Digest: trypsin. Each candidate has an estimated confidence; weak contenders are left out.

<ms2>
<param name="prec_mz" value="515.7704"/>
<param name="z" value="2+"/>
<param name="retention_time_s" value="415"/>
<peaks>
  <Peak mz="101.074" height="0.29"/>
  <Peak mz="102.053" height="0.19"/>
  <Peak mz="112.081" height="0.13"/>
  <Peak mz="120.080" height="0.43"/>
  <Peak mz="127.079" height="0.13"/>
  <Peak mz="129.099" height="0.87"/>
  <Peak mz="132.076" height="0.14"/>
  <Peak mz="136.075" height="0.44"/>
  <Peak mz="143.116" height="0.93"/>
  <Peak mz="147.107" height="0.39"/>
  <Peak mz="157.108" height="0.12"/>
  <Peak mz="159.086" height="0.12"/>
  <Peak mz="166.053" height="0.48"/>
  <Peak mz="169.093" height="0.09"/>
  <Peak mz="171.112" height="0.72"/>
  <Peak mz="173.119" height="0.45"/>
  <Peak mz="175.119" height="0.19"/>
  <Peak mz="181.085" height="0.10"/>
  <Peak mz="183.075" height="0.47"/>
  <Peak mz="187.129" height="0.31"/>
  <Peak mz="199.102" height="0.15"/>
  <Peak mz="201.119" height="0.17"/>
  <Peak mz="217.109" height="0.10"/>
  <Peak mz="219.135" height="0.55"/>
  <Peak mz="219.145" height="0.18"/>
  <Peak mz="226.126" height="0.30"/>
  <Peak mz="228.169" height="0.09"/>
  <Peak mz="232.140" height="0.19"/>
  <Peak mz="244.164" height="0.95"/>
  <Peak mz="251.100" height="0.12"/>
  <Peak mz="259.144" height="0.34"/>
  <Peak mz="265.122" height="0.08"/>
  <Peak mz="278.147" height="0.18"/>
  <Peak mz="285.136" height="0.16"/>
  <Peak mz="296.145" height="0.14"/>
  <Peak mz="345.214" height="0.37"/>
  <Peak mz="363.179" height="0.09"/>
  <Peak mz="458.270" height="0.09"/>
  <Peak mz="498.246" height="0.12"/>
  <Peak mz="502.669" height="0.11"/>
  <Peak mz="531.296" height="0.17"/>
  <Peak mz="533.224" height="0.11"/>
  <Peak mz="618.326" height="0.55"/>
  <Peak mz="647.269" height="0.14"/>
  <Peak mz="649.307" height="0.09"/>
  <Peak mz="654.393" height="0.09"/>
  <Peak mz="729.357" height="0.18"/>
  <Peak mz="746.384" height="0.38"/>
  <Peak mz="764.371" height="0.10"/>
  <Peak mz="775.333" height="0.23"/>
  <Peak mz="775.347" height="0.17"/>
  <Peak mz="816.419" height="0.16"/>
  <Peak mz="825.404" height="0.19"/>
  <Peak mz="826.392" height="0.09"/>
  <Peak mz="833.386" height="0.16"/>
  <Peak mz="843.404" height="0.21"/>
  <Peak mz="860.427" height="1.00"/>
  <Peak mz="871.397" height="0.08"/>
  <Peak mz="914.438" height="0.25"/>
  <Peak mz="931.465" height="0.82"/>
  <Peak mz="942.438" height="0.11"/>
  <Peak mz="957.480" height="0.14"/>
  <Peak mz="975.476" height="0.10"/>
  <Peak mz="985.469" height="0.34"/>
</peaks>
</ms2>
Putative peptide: VANQSWTPK, probability 99%
Modifications: none
Monoisotopic mass: 1029.5243 Da
Explained intensity: 38%
Bond coverage: 7 of 8
Precursor neutral mass: 1029.526 Da
Interpreted peaks:
a2 143.12
b2 171.11
y2 244.16
y3 345.21
y4 531.30
y5 618.33
y6-NH3 729.36
y6 746.38
y7-NH3 843.40
y7 860.43
y8-NH3 914.44
y8 931.47